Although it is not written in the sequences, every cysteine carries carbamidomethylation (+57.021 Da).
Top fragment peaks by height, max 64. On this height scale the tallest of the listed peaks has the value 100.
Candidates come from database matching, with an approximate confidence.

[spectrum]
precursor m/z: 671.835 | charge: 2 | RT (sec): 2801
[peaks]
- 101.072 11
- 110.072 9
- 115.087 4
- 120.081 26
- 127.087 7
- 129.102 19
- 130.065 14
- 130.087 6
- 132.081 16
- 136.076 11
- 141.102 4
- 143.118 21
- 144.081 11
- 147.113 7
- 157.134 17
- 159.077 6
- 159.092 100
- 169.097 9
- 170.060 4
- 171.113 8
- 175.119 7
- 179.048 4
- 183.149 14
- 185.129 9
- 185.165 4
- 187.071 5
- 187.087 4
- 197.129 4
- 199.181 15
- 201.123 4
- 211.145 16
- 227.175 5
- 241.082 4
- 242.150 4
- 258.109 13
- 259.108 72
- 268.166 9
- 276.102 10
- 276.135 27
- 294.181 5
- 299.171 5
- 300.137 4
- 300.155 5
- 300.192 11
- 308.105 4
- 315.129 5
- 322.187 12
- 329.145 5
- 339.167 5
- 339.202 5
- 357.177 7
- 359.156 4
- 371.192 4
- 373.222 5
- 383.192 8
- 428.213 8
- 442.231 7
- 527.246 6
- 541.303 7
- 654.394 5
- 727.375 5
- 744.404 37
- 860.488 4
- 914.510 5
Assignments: y2 276.135, b2 185.129, b4 371.192, b5 442.231, b6 541.303, a2 157.134, ADA internal 258.109, PAV internal 268.166, IAD internal 300.155, ADAV internal 357.177, VGSD internal 359.156, DPAV internal 383.192, imm(W) 159.092
Best candidate: AIADAVGSDPAVWA (0.65); alternatively another sequence or form (0.35)
Neutral mass: 1341.655 Da

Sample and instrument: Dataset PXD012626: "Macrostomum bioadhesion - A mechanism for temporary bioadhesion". The sample derives from Macrostomum lignano. The sample: strain: DV1. Protein digestion was performed with trypsin. Precursors were fragmented using HCD; instrument: Q Exactive.